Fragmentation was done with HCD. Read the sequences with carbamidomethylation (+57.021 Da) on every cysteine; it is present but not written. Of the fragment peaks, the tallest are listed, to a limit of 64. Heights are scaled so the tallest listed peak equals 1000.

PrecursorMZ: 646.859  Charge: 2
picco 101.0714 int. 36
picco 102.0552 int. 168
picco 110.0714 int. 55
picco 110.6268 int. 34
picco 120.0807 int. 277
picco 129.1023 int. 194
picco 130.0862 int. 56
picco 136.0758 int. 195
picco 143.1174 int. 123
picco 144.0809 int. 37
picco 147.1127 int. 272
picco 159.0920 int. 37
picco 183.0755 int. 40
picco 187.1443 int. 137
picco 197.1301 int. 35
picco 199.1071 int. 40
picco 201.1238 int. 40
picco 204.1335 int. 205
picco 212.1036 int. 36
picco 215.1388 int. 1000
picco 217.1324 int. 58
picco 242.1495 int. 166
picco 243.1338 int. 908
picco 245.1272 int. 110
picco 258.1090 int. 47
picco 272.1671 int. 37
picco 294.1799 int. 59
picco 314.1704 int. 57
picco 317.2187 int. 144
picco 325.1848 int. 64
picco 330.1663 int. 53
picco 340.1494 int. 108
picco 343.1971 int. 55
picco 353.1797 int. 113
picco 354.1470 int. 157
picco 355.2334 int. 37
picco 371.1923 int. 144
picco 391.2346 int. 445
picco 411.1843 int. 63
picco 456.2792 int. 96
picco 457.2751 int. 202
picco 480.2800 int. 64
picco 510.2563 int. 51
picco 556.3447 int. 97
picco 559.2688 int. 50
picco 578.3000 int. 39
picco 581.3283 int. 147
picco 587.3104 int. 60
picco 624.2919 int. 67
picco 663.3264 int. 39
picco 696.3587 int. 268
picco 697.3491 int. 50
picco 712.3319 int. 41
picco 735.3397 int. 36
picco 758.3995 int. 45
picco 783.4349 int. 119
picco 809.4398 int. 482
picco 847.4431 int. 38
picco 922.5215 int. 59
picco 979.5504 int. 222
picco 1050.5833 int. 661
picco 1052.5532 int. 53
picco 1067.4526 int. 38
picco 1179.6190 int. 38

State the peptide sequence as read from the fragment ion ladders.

The precursor is at m/z 646.859, its charge is 2+, and its neutral mass is 1291.703 Da.

y fragments, read from the C-terminus, starting with one water and one proton (19.018):
y1 147.1127: +128.0949 = K
y2 204.1335: +57.0208 = G
y3 317.2187: +113.0852 = L/I
y4 480.2800: +163.0613 = Y
y5 581.3283: +101.0483 = T
y6 696.3587: +115.0304 = D
y7 809.4398: +113.0811 = L/I
y8 922.5215: +113.0817 = L/I
y9 979.5504: +57.0289 = G
y10 1050.5833: +71.0329 = A
y11 1179.6190: +129.0357 = E
Gap from the last y ion to MH+: 113.09 = L/I

b series (read from the N-terminus; start 1.007, a proton):
b2 243.1338: +242.1265 = possibly E + L/I, or K + N
b3 314.1704: +71.0366 = A
b4 371.1923: +57.0219 = G

LEAGILDTYLGK matches; calculated mass 1291.702 Da. Note that the steps do not separate L from I.

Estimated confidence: 0.99
Peaks accounted for:
147.1127,y1
204.1335,y2
317.2187,y3
480.2800,y4
581.3283,y5
696.3587,y6
809.4398,y7
922.5215,y8
979.5504,y9
1050.5833,y10
1179.6190,y11
243.1338,b2
314.1704,b3
371.1923,b4
129.1023,y1-H2O
130.0862,y1-NH3
353.1797,b4-H2O
215.1388,a2
343.1971,a4
242.1495,int. AGI
258.1090,int. EAG
330.1663,int. LDT
355.2334,int. AGIL
102.0552,imm(E)
136.0758,imm(Y)